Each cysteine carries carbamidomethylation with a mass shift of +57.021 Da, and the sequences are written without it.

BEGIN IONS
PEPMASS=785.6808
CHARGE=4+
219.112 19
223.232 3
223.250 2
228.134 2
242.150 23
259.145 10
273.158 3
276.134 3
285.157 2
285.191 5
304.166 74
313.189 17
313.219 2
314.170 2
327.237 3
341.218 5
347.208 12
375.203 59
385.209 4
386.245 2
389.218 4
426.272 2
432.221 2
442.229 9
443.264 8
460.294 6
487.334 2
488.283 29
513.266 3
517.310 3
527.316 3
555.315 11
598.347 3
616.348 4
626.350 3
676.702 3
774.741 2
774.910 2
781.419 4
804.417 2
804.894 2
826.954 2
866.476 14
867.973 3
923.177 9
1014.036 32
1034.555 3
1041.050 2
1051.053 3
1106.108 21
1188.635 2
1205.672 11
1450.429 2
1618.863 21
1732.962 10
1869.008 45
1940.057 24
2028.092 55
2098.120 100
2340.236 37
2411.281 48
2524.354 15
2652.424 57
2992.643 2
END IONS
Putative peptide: GVFALGALAELASAHIAVNELPVRHDEIAR (confident)
Modified residues: none | Chemical formula: C140H227N41O41 | Precursor mass error: +0.1 ppm | Share of listed intensity explained: 79% | Cleavages seen: 15 of 29 | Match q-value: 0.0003 | Order not fixed by the main ion series: G1-F3, G6-A7, A17-E20, L21-D26, E27-R30
Peak assignments:
- 219.112: int FA
- 242.150: int ALG
- 285.157: int AVN
- 304.166: b3
- 313.189: int ALGA
- 314.170: int LAE
- 347.208: a4
- 375.203: b4
- 385.209: int ALAE
- 389.218: int FALG
- 460.294: a5
- 488.283: b5
- 616.348: b7
- 781.419: parent-NH3++++
- 804.417: y22+++
- 866.476: y15++
- 1014.036: y18++
- 1041.050: y19-NH3++
- 1106.108: y20++
- 1188.635: y10-NH3
- 1205.672: y10
- 1618.863: y14
- 1869.008: y16
- 1940.057: y17
- 2098.120: y19
- 2340.236: y21
- 2411.281: y22
- 2524.354: y23
- 2652.424: b26

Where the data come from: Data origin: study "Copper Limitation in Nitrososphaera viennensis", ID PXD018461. The material is from Nitrososphaera viennensis EN76. Conditions of this sample: strain: EN76; material: cells; treatment: copper limitation (TETA chelator); time: 13 days; extract: TRIzol protein extract. Protease used: trypsin. Mass spectrometer: Q Exactive Plus. Peaks come from MaxQuant's processed lists, in which most multiply charged fragments are given as 1+.